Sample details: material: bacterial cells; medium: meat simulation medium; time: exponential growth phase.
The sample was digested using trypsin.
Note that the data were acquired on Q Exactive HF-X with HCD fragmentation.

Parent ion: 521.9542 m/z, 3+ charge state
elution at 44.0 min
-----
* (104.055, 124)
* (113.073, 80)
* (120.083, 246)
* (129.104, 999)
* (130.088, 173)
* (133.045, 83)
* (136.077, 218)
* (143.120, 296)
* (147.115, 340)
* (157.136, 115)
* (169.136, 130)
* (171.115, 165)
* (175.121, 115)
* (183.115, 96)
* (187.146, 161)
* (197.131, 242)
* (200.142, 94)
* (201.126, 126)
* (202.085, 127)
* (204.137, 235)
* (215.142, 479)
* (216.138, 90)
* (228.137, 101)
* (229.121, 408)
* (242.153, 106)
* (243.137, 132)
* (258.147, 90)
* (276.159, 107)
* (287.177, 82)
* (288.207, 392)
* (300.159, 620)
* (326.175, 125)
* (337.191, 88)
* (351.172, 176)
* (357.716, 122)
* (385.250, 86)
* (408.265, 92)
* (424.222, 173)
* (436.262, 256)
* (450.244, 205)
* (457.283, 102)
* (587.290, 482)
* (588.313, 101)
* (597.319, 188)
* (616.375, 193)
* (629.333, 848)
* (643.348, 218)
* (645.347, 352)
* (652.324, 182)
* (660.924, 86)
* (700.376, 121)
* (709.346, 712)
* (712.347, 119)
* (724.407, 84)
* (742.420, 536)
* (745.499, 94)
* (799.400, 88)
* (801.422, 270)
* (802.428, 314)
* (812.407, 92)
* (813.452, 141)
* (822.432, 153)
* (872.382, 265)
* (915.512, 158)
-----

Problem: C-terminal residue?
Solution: K (lysine).

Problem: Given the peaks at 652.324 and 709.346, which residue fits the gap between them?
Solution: Observed 57.022, residue mass 57.021, matched to glycine (G).

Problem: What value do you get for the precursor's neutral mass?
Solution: 1562.841 Da. Working: subtract the proton mass 1.00728 from the m/z, then multiply by 3.

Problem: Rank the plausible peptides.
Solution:
1) SKQEIGVIGMAVM[Oxidation]GK (high, 99%)

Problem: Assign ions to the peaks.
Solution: 147.115 [y1], 204.137 [y2], 351.172 [y3], 450.244 [y4], 652.324 [y6], 709.346 [y7], 822.432 [y8], 216.138 [b2], 643.348 [b6], 742.420 [b7], 129.104 [y1-H2O], 130.088 [y1-NH3], 287.177 [y3-CH4SO], 457.283 [y5-CH4SO], 645.347 [y7-CH4SO], 724.407 [b7-H2O], 300.159 [int(EIG)], 104.055 [immonium M]

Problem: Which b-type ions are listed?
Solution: b2, b6 and b7.